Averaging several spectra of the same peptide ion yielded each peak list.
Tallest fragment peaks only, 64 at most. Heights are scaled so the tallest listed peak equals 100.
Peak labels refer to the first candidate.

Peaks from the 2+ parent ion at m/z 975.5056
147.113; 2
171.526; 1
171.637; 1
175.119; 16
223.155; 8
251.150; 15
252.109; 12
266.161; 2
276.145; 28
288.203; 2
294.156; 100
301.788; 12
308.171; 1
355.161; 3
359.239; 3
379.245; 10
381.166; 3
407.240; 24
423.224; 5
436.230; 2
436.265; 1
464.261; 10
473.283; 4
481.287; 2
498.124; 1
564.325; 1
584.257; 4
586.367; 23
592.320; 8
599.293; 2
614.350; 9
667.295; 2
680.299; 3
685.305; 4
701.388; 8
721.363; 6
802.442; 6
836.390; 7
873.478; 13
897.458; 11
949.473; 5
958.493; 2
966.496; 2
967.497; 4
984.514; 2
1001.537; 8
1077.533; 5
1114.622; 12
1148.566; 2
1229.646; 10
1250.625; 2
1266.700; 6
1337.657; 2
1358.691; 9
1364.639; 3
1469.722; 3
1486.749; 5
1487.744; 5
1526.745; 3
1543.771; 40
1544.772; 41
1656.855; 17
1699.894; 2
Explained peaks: [(175.119, "y1+ +R"), (288.203, "y2+ +I"), (359.239, "y3+ +A"), (473.283, "y4+ +N"), (586.367, "y5+ +L"), (701.388, "y6+ +D"), (802.442, "y7+ +T"), (873.478, "y8+ +A"), (1001.537, "y9+ +Q"), (1114.622, "y10+ +L"), (1229.646, "y11+ +D"), (1358.691, "y12+ +E"), (1486.749, "y13+ +Q"), (1543.771, "y14+ +G"), (1656.855, "y15+ +L"), (897.458, "y16++ +H"), (294.156, "b3+ +GVH"), (407.240, "b4+ +L"), (464.261, "b5+ +G"), (592.320, "b6+ +Q"), (721.363, "b7+ +E"), (836.390, "b8+ +D"), (949.473, "b9+ +L"), (1077.533, "b10+ +Q"), (1148.566, "b11+ +A"), (1364.639, "b13+ +TD"), (984.514, "y9-NH3+"), (1469.722, "y13-NH3+"), (1526.745, "y14-NH3+"), (276.145, "b3-H2O+"), (266.161, "a3+"), (379.245, "a4+"), (436.265, "a5+"), (564.325, "a6+"), (966.496, "parent-H2O++"), (223.155, "internal-HL-CO"), (251.150, "internal-HL"), (308.171, "internal-HLG"), (436.230, "internal-HLGQ"), (1487.744, "y13+ isotope"), (1544.772, "y14+ isotope")]
Candidate: GVHLGQEDLQATDLNAIR
Confidence: almost certain
Other contenders: nothing close
Modifications: none
Elemental formula: C82H136N26O29
Calculated monoisotopic mass: 1948.9967 Da
Intensity explained: 85%
Species: Escherichia coli
Residues the ladder does not order: G1-V2

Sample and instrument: The sample derives from Escherichia coli. Fragmentation was carried out by HCD.